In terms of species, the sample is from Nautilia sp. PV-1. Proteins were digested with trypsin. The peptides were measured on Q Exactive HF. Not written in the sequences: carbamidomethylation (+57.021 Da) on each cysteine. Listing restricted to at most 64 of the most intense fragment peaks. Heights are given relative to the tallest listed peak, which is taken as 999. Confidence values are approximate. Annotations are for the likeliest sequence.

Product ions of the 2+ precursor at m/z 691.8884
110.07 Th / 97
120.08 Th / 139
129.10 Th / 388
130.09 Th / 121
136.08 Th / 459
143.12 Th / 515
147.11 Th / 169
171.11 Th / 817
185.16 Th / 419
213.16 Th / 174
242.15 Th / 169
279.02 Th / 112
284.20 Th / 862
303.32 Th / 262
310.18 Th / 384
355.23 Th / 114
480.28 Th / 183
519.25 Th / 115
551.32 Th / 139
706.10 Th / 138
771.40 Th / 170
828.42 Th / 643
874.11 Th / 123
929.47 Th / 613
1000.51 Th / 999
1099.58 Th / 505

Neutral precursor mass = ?
1381.762 Da, where the mass equals 2 times (m/z − 1.00728).

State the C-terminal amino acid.
K = lysine.

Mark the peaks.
{"147.11": "y1", "310.18": "y2", "480.28": "y4", "551.32": "y5", "771.40": "y7", "828.42": "y8", "929.47": "y9", "1000.51": "y10", "1099.58": "y11", "171.11": "b2", "284.20": "b3", "129.10": "y1-H2O", "130.09": "y1-NH3", "143.12": "a2", "185.16": "VI-CO internal", "213.16": "VI internal", "242.15": "AGL internal", "136.08": "Y immonium"}

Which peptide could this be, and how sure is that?
AVIVATGGYAGLYK
ID confidence: 99%

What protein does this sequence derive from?
Succinate dehydrogenase flavoprotein subunit (NAMH_0814, B9L9B0, Nautilia profundicola), residues 186 to 199.

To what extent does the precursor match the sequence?
The error is +1.2 ppm relative to the theoretical m/z of 691.8876.

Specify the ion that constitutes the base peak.
The peak at m/z 1000.51 belongs to y10, i.e. the last 10 residues (ATGGYAGLYK), charge 1+.